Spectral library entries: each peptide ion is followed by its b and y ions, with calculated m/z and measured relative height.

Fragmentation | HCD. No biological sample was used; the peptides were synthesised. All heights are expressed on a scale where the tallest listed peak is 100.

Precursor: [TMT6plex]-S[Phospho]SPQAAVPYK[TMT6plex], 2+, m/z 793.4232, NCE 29
```text
376.276 21 (y(1)),
397.169 19 (b(1)),
484.201 9 (b(2)),
539.339 2 (y(2)),
636.392 100 (y(3)),
709.312 4 (b(4)),
780.349 6 (b(5)),
806.497 10 (y(5)),
851.386 12 (b(6)),
877.534 6 (y(6)),
950.455 27 (b(7)),
1005.593 3 (y(7)),
1102.646 20 (y(8)),
1189.678 7 (y(9)),
1210.571 2 (b(9))
```

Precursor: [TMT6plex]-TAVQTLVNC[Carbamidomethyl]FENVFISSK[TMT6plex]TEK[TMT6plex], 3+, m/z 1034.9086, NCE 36
```text
331.218 30 (b(1)),
376.276 43 (y(1)),
402.255 55 (b(2)),
482.316 7 (y(4) 2+),
501.323 66 (b(3)),
505.318 16 (y(2)),
525.832 12 (y(5) 2+),
569.348 34 (y(6) 2+),
606.366 28 (y(3)),
625.890 19 (y(7) 2+),
629.382 58 (b(4)),
699.424 34 (y(8) 2+),
730.430 74 (b(5)),
748.958 16 (y(9) 2+),
805.980 19 (y(10) 2+),
843.514 87 (b(6)),
870.501 11 (y(11) 2+),
942.582 100 (b(7)),
944.035 10 (y(12) 2+),
963.624 15 (y(4)),
1024.050 6 (y(13) 2+),
1050.656 33 (y(5)),
1056.625 36 (b(8)),
1081.072 21 (y(14) 2+),
1130.606 13 (y(15) 2+),
1137.688 100 (y(6)),
1187.148 8 (y(16) 2+),
1216.656 18 (b(9)),
1237.672 12 (y(17) 2+),
1249.180 5 (b(18) 2+),
1250.772 47 (y(7)),
1301.701 9 (y(18) 2+),
1351.235 5 (y(19) 2+),
1363.724 6 (b(10)),
1364.225 3 (b(20) 2+),
1397.840 63 (y(8)),
1492.767 9 (b(11)),
1496.909 8 (y(9)),
1606.810 8 (b(12)),
1610.952 10 (y(10)),
1705.878 4 (b(13)),
1739.994 5 (y(11))
```

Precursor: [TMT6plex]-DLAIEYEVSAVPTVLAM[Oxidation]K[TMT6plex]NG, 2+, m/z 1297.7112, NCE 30
```text
345.197 14 (b(1)),
458.281 14 (b(2)),
529.318 33 (b(3)),
547.340 8 (y(3)),
642.402 37 (b(4)),
694.376 5 (y(4)),
765.413 11 (y(5)),
771.445 49 (b(5)),
878.497 10 (y(6)),
934.508 28 (b(6)),
1063.551 50 (b(7)),
1162.619 59 (b(8)),
1175.666 100 (y(9)),
1203.174 16 (b(18) 2+),
1249.651 26 (b(9)),
1260.195 8 (b(19) 2+),
1274.734 20 (y(10)),
1320.688 25 (b(10)),
1345.771 11 (y(11)),
1419.757 98 (b(11)),
1432.803 26 (y(12)),
1531.872 11 (y(13)),
1660.914 5 (y(14)),
1823.977 6 (y(15))
```

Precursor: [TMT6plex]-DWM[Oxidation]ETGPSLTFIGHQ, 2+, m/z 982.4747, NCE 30
```text
147.076 14 (y(1)),
284.135 94 (y(2)),
341.157 100 (y(3)),
345.197 33 (b(1)),
454.241 44 (y(4)),
531.276 11 (b(2)),
601.309 25 (y(5)),
678.312 8 (b(3)),
702.357 19 (y(6)),
807.354 14 (b(4)),
908.402 25 (b(5)),
909.440 36 (b(14) 2+),
965.424 25 (b(6)),
999.526 8 (y(9)),
1056.547 11 (y(10)),
1149.508 11 (b(8)),
1157.595 6 (y(11)),
1262.592 11 (b(9)),
1363.640 14 (b(10)),
1510.708 14 (b(11)),
1623.793 14 (b(12)),
1680.814 17 (b(13))
```